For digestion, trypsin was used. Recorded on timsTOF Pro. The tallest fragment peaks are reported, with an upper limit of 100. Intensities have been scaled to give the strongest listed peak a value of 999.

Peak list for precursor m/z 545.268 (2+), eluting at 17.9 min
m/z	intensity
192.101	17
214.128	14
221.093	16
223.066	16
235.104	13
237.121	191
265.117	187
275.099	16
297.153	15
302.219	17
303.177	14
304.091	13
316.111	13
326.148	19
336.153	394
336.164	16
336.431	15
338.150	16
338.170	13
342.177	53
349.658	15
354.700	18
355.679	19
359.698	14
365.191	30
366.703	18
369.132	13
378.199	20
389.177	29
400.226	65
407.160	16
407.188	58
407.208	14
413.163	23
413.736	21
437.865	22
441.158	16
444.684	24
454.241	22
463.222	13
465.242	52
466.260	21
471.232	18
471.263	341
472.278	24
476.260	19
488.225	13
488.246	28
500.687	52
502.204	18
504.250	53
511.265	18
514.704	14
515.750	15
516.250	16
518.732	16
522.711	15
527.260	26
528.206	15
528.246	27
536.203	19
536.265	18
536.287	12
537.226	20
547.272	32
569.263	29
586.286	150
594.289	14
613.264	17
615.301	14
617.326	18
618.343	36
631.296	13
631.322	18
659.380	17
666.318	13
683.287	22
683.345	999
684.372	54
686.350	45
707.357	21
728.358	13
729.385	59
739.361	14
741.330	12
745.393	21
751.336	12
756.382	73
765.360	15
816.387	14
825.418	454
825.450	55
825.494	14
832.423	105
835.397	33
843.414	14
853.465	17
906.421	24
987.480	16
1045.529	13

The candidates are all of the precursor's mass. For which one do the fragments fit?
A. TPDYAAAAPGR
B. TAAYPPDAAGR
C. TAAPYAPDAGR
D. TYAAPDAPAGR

The answer is D, TYAAPDAPAGR. The counts of b and y ions that match are 2 for A, 6 for B, 3 for C and 11 for D.

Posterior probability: 99%
Marked peaks: 303.177 [y3+], 400.226 [y4+], 471.263 [y5+], 586.286 [y6+], 683.345 [y7+], 342.177 [y7++], 825.418 [y9+], 265.117 [b2+], 336.153 [b3+], 407.188 [b4+], 504.250 [b5+], 214.128 [y2-H2O+], 454.241 [y5-NH3+], 569.263 [y6-NH3+], 666.318 [y7-NH3+], 389.177 [b4-H2O+], 237.121 [a2+], 536.265 [p-H2O++], 297.153 [APAG internal]